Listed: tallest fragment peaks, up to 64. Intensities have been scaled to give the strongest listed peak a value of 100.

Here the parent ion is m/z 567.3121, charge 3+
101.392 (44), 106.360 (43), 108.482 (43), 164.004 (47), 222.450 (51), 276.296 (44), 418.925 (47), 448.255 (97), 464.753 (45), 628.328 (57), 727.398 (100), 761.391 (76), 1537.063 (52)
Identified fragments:
- 448.255: y4
- 761.391: y7 +ANQ
- 628.328: b6
- 727.398: b7 +V
Candidate: VKDADVVVLANQPFGK
Confidence: 90%
Runners-up: none close
Mods: none; Molecular formula: C77H126N20O23; Calculated monoisotopic mass: 1698.9305 Da; Share of listed intensity explained: 44%; Bonds covered: 4 of 15; Taxon: Eubacterium maltosivorans; Measured neutral mass: 1698.914 Da

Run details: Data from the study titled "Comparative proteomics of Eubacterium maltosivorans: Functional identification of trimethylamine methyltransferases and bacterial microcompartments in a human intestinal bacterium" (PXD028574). The sample was obtained from Eubacterium maltosivorans. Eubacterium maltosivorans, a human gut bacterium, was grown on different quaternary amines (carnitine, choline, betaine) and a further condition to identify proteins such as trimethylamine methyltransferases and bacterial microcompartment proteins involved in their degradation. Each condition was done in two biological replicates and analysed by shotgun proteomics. Cell pellets were sonicated, reduced (DTT), denatured (urea), alkylated (acrylamide), cleaned up by PAC on speedbeads, trypsin-digested overnight; peptides analysed by nanoLC-MS/MS on an Orbitrap Exploris 480. The sample: material: cells; medium: basal medium with 2.5 g/L peptone and 2.5 g/L yeast extract; treatment: betaine; dose: 20 mM; time: late exponential phase. Proteins were subjected to digestion with trypsin. Spectra were acquired by HCD fragmentation; the instrument was Orbitrap Exploris 480.